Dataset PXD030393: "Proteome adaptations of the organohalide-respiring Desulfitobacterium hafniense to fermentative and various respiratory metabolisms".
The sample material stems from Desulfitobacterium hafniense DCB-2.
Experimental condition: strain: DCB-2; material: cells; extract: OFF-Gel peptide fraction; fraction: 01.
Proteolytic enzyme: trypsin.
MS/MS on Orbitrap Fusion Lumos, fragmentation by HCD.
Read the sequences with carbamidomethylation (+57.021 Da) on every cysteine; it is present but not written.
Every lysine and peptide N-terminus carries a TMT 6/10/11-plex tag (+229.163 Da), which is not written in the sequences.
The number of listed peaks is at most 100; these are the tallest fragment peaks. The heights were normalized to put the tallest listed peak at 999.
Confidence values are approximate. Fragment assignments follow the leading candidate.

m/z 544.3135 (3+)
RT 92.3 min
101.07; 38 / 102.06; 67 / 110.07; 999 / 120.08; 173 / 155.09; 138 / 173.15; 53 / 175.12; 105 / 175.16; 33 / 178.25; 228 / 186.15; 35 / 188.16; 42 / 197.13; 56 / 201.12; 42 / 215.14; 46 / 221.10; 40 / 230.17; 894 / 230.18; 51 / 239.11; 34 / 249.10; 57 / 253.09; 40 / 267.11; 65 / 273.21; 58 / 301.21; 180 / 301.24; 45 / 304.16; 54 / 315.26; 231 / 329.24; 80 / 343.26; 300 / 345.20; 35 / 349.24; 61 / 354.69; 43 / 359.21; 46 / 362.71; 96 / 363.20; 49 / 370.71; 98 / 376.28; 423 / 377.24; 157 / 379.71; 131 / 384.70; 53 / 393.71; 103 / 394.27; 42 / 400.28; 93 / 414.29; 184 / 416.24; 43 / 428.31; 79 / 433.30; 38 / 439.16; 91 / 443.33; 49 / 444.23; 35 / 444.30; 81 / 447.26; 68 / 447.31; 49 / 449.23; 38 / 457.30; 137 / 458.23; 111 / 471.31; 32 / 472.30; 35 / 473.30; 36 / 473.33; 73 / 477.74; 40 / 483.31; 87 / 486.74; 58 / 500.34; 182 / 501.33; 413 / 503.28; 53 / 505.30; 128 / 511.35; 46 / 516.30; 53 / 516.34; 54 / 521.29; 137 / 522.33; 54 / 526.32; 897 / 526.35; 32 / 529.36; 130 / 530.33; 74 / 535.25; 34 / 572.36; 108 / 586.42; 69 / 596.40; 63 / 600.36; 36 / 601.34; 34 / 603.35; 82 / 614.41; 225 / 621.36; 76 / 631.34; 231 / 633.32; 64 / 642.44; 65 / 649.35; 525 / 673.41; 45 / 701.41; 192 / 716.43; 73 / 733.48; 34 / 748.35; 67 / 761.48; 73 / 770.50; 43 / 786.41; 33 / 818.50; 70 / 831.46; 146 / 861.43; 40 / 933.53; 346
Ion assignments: 230.17: whole tag | 529.36: b3 | 175.12: y1 | 329.24: b1 | 428.31: b2 | 748.35: y6 | 102.06: immonium E | 642.44: b4 | 633.32: y5 | 304.16: y2 | 511.35: b3-H2O | 301.24: a1 | 770.50: b5 | 861.43: y7 | 101.07: immonium Q
Possible identities: {"VVTLQLDTVEER": "90%"}
Mods: only the fixed ones; Chemical formula: C68[13C]4H124N17[15N]O24; Theoretical neutral mass: 1629.9140 Da; Share of listed intensity explained: 15%; Backbone bonds with an ion: 9 of 11; Order not fixed by the main ion series: T8-E10